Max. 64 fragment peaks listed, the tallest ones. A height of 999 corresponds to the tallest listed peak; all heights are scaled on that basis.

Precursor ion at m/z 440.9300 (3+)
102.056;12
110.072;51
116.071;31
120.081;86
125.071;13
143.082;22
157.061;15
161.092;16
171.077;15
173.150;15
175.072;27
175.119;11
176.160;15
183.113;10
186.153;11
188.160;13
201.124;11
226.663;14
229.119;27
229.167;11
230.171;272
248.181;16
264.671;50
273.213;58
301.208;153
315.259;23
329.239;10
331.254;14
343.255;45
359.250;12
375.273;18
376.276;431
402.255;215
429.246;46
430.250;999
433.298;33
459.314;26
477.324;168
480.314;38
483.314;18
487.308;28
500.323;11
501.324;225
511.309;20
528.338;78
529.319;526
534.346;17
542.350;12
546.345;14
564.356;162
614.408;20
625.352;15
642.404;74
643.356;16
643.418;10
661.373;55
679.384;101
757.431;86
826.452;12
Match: (tmt)-AEVLDSTK(tmt) (fairly confident)
Precursor error: -1.6 ppm
Share of listed intensity explained: 81%
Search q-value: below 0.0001
Neutral mass: 1319.768 Da
Fragment ions:
376.276 → y1
477.324 → y2
564.356 → y3
679.384 → y4
301.208 → b1
430.250 → b2
529.319 → b3
642.404 → b4
757.431 → b5
359.250 → y1-17
459.314 → y2-18
546.345 → y3-18
661.373 → y4-18
511.309 → b3-18
826.452 → b6-18
273.213 → a1
402.255 → a2
501.324 → a3
614.408 → a4
201.124 → internal EV-28
229.119 → internal EV
102.056 → immonium E
230.171 → intact tag

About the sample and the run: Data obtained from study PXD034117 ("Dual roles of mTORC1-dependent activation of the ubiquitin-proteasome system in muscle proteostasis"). Taxon: Mus musculus. Sample details: material: skeletal muscle. The protein sample was treated with trypsin for digestion. Acquired on Q Exactive HF.